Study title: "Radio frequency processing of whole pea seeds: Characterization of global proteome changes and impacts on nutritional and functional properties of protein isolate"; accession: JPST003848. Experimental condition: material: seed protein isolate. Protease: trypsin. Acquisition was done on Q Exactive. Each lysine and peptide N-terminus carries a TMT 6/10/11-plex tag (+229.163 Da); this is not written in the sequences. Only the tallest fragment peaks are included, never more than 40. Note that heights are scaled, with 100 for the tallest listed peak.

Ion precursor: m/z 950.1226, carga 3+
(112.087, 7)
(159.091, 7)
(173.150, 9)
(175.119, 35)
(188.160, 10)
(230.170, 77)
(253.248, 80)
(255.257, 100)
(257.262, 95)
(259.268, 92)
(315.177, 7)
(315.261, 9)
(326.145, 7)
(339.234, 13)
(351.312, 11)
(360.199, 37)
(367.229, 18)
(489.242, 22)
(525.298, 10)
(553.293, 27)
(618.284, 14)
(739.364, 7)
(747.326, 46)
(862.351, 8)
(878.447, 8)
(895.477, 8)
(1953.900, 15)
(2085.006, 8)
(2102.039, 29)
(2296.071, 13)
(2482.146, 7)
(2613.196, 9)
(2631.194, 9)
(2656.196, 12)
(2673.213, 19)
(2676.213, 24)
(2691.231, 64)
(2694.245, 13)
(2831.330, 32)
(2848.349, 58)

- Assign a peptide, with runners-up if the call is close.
  HGEWRPSYEKEEDEEEGQR
Conf.: 0.99

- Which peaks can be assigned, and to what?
  112.087 Imm-R-NH3, 159.091 Imm-W, 175.119 y1, 230.170 intact tag, 339.234 a1, 360.199 y3, 367.229 b1, 489.242 y4, 525.298 a3, 553.293 b3, 618.284 y5, 747.326 y6, 862.351 y7, 878.447 b5-NH3, 895.477 b5, 1953.900 y14, 2085.006 b13-NH3, 2102.039 b13, 2296.071 y16, 2482.146 y18, 2848.349 precursor

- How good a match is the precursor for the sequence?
  Taking 950.1228 as the calculated m/z, the error equals -0.2 ppm.